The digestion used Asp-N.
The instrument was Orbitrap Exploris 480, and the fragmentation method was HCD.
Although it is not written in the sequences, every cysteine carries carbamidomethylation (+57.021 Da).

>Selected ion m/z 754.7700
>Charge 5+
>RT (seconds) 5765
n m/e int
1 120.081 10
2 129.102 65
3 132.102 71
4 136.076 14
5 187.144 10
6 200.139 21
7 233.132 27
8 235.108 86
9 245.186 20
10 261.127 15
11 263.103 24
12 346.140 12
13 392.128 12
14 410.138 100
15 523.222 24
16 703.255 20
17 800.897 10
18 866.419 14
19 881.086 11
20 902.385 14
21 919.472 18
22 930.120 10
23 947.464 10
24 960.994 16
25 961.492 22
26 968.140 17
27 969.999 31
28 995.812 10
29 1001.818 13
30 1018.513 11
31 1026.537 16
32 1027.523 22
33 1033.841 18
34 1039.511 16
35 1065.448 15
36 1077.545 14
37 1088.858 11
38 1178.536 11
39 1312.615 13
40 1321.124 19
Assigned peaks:
* 132.102 = y1 +L
* 245.186 = y2 +L
* 930.120 = y24(3+)
* 263.103 = b2 +DF
* 410.138 = b3 +M(ox)
* 523.222 = b4 +L
* 346.140 = b3-CH4SO
* 392.128 = b3-H2O
* 235.108 = a2
* 200.139 = int. AK
* 233.132 = int. M(ox)L-CO
* 261.127 = int. M(ox)L
* 703.255 = int. PCCAVD
* 120.081 = imm F
* 136.076 = imm Y
Assignment: DFM(ox)LYAKPCCAVDPIENEEDRKKAVSNINTLL 0.60
Observed mass: 3768.814 Da